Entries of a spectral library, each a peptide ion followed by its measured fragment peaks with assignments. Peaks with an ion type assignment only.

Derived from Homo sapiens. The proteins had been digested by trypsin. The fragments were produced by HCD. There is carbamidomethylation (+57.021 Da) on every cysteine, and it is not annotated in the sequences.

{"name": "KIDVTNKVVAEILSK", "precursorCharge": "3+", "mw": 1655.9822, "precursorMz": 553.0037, "ms2": {"129.103": [100, "y1-H2O"], "216.135": [9, "y2-H2O"], "234.146": [26, "y2"], "347.229": [23, "y3"], "427.258": [12, "internal AEIL"], "456.288": [10, "b4"], "460.316": [27, "y4"], "485.309": [8, "y9-NH3++"], "542.336": [9, "y10-NH3++"], "660.395": [43, "y6"], "708.408": [10, "y13++"], "756.435": [8, "y14-NH3++"], "759.465": [88, "y7"], "799.473": [29, "b7"], "858.538": [24, "y8"]}}
Match probability: 0.99

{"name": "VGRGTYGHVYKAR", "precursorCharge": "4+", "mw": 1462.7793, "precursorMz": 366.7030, "ms2": {"110.072": [18, "imm(H)"], "129.103": [4, "a2"], "136.076": [6, "imm(Y)"], "175.119": [7, "y1"], "195.088": [3, "internal GH"], "246.156": [5, "y2"], "318.696": [5, "y5++"], "372.198": [2, "internal GRGT"], "374.251": [11, "y3"], "387.225": [6, "y6++"], "414.709": [11, "b8++"], "415.737": [7, "y7++"], "455.578": [100, "y12+++"], "497.270": [4, "y8++"], "520.290": [3, "y4-NH3"], "537.315": [53, "y4"], "636.383": [30, "y5"], "691.353": [2, "b7"]}}
Match probability: 0.99